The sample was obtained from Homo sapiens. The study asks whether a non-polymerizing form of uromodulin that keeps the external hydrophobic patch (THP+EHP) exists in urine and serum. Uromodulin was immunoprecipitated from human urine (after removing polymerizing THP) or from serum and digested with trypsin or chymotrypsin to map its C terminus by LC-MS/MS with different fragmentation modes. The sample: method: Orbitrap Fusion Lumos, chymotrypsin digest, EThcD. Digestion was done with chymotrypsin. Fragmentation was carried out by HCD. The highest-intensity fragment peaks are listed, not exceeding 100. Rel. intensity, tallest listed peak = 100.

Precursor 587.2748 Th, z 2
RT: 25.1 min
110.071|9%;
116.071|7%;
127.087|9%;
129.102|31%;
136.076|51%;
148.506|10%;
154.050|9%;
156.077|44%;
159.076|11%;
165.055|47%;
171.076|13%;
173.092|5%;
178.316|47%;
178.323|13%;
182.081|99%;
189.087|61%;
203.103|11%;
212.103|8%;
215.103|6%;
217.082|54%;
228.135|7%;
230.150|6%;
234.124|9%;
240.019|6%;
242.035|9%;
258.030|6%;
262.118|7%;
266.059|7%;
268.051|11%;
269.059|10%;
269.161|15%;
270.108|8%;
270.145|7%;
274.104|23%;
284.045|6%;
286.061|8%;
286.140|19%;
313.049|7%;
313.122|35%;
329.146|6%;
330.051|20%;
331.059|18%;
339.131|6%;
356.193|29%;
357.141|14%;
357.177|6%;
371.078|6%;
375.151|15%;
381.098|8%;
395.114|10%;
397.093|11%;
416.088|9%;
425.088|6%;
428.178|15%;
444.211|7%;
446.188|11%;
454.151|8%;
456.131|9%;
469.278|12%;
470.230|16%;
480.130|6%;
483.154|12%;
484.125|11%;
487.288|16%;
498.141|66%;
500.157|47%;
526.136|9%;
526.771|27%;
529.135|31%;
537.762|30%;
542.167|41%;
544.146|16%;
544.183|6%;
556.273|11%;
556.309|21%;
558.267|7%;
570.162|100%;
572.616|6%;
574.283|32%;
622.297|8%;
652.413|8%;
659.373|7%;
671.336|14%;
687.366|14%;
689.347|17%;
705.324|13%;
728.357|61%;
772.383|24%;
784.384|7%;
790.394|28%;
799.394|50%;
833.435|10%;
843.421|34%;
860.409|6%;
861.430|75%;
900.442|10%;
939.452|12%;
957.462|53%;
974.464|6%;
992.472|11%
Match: SSLKASDTAMY
Match probability: 0.98
Could also be: -
Monoisotopic mass: 1172.5383 Da
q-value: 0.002
Observed mass: 1172.535 Da
Peak assignments: 136.08 Y immonium | 182.08 y1 | 270.15 b3-18 | 313.12 y2 | 469.28 b5-18 | 487.29 b5 | 556.31 b6-18 | 671.34 b7-18 | 689.35 b7 | 772.38 b8-18 | 790.39 b8 | 833.44 a9 | 843.42 b9-18 | 861.43 b9 | 974.46 b10-18 | 992.47 b10
Another precursor seems to contribute: SEGTAGDSLSLH [z=2] - 156.08 y1 | 217.08 b2 | 269.16 y2 | 274.10 b3 | 356.19 y3 | 375.15 b4 | 446.19 b5 | 728.36 y7 | 799.39 y8 | 900.44 y9 | 957.46 y10